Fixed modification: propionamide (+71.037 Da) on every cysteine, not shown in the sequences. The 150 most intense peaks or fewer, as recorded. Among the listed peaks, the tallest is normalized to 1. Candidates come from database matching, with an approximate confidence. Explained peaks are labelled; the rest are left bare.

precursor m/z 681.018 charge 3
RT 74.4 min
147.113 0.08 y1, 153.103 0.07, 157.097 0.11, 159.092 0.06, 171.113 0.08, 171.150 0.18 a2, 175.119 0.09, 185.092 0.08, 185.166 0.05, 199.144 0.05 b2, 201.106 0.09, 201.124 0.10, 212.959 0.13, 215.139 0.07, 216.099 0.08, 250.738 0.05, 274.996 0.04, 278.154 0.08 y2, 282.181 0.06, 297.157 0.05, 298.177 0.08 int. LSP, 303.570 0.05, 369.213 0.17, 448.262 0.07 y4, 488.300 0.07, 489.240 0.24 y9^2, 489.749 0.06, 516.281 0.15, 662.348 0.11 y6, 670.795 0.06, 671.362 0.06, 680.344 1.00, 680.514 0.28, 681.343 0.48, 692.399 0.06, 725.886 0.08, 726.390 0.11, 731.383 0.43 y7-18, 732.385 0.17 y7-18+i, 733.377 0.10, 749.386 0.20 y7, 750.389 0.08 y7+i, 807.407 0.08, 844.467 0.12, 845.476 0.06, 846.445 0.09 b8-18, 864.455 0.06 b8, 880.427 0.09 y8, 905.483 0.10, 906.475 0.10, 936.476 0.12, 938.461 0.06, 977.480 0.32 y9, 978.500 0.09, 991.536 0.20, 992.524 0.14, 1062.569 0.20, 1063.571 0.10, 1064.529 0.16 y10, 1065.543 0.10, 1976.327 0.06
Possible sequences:
  VVSQYSSLLSPMSVDAVMK [99%]
Elemental formula: C89H149N21O29S2
Explained intensity: 31%
Protein match: T-complex protein 1 subunit delta (CCT4, Q2T9X2)
Observed mass: 2040.032 Da

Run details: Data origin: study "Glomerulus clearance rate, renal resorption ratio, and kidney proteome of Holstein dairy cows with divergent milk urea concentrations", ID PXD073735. This sample is of Bos taurus origin. Peptides were generated by digestion with trypsin. Instrument for these spectra: Q Exactive HF.